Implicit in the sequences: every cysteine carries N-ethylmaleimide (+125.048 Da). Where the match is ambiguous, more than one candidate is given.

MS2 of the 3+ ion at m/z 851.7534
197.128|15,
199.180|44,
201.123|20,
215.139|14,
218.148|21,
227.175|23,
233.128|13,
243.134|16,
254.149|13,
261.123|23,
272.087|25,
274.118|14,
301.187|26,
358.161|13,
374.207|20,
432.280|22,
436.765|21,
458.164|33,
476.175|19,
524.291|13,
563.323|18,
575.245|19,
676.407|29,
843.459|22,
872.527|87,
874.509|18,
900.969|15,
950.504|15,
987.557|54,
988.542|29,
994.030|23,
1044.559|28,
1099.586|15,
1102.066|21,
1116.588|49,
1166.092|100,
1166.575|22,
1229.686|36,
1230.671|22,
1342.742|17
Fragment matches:
- 197.128: PV internal
- 199.180: LL-CO internal
- 201.123: y2-NH3
- 215.139: TI internal
- 218.148: y2
- 227.175: LL internal
- 233.128: PY-CO internal
- 243.134: LE internal
- 261.123: PY internal
- 272.087: b3-H2O
- 274.118: SW internal
- 358.161: LED internal
- 374.207: PYL internal
- 432.280: y4
- 436.765: y8²⁺
- 458.164: b4-H2O
- 476.175: b4
- 563.323: y5
- 575.245: b5
- 676.407: y6
- 872.527: y8
- 987.557: y9
- 1099.586: y10-NH3
- 1116.588: y10
- 1229.686: y11
- 1342.742: y12
Best hit: DSSWVSSDSPYLLEDPVLMTIAK
Certainty: 99%
Chemical formula: C114H177N25O39S | Share of listed intensity explained: 65% | Bond coverage: 11 of 22 | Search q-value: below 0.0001 | Neutral mass: 2552.238 Da | Residues whose order the peaks leave open: D1-W4, S6-Y11, P16-V17, T20-I21, A22-K23

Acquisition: The material is from Rattus norvegicus. Study of how hyperglycemia affects heart sensitivity to ischemia-reperfusion. Isolated rat hearts were perfused ex vivo with normoglycemic or hyperglycemic Krebs-Henseleit buffer and submitted to ischemia-reperfusion, and cardiac mitochondria were analysed by label-free shotgun proteomics. Sample conditions: material: cardiac mitochondria; treatment: ex vivo ischemia-reperfusion; medium: hyperglycemic Krebs-Henseleit buffer. Peptides were generated by digestion with trypsin. The instrument was Q Exactive HF.